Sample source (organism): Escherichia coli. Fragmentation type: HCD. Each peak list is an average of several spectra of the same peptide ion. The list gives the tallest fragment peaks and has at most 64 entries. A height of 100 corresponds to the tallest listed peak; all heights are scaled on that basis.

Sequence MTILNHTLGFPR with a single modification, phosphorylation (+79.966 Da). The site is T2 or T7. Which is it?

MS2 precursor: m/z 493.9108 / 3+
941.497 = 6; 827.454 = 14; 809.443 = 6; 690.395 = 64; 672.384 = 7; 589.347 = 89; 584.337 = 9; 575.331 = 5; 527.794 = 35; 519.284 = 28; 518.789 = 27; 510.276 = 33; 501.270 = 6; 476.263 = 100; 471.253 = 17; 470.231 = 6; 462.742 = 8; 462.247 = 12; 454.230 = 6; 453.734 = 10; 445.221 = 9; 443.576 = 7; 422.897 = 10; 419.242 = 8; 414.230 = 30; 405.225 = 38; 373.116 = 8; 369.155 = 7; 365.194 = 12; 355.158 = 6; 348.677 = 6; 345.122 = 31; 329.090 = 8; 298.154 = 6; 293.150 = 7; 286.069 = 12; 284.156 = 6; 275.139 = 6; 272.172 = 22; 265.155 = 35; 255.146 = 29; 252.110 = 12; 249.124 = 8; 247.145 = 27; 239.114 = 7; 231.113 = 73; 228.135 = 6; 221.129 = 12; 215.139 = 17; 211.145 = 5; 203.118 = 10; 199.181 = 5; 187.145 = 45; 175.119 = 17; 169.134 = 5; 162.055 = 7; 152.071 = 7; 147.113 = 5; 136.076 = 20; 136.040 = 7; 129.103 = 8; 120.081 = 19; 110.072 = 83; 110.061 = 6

A fit to y7++ at 414.230, y9++ at 527.794 and y6 at 690.395 is obtained with T2 and not with T7. The modified residue is T2: MT[Phospho]ILNHTLGFPR.

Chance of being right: 99%
Labelled peaks:
mz,ion
175.12,y1
272.17,y2
419.24,y3
476.26,y4
589.35,y5
690.40,y6
827.45,y7
414.23,y7++
941.50,y8
471.25,y8++
527.79,y9++
584.34,y10++
255.15,y2-NH3
672.38,y6-H2O
809.44,y7-H2O
405.23,y7-H2O++
462.25,y8-H2O++
462.74,y8-NH3++
518.79,y9-H2O++
519.28,y9-NH3++
575.33,y10-H2O++
187.15,int TL-CO
215.14,int TL
228.14,int LN
239.11,int HT
252.11,int NH
365.19,int LNH
110.07,H immonium
120.08,F immonium